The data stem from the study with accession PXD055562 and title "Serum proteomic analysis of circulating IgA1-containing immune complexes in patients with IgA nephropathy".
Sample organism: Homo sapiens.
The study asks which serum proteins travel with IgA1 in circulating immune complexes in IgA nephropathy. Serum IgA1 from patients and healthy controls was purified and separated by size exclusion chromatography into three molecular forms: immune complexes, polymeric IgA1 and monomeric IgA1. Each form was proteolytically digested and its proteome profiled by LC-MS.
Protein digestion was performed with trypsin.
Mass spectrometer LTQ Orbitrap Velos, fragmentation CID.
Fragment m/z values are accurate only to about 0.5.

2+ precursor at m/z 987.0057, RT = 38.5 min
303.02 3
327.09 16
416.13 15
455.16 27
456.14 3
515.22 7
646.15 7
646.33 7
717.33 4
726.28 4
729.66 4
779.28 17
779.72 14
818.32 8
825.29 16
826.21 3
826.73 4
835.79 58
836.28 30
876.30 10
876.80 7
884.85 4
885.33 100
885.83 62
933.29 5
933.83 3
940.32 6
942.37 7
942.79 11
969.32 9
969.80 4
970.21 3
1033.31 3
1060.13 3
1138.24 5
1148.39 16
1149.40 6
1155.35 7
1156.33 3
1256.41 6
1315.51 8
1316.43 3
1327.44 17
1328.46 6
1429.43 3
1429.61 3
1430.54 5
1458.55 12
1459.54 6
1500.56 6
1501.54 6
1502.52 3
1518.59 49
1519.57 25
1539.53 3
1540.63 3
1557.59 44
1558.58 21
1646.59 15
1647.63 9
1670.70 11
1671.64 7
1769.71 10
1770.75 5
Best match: NVLQPSSVDSQTAMVLVNA, probability 0.99
Mass error: +1.7 ppm
Source protein: Ovalbumin (SERPINB14, P01012)
Neutral mass: 1971.997 Da
Cleavage: one end was not made by the enzyme
Fragment matches: 303.02 -> y3, 327.09 -> b3, 416.13 -> y4, 455.16 -> b4, 456.14 -> b4 isotope, 515.22 -> y5, 646.33 -> y6, 717.33 -> y7, 726.28 -> b7, 818.32 -> y8, 825.29 -> b8, 826.21 -> b8 isotope, 940.32 -> b9, 1033.31 -> y10, 1148.39 -> y11, 1149.40 -> y11 isotope, 1155.35 -> b11, 1156.33 -> b11 isotope, 1256.41 -> b12, 1327.44 -> b13, 1328.46 -> b13 isotope, 1430.54 -> a14, 1458.55 -> b14, 1459.54 -> b14 isotope, 1500.56 -> y15-H2O, 1518.59 -> y15, 1519.57 -> y15 isotope, 1539.53 -> b15-H2O, 1557.59 -> b15, 1558.58 -> b15 isotope, 1646.59 -> y16, 1647.63 -> y16 isotope, 1670.70 -> b16, 1671.64 -> b16 isotope, 1769.71 -> b17, 1770.75 -> b17 isotope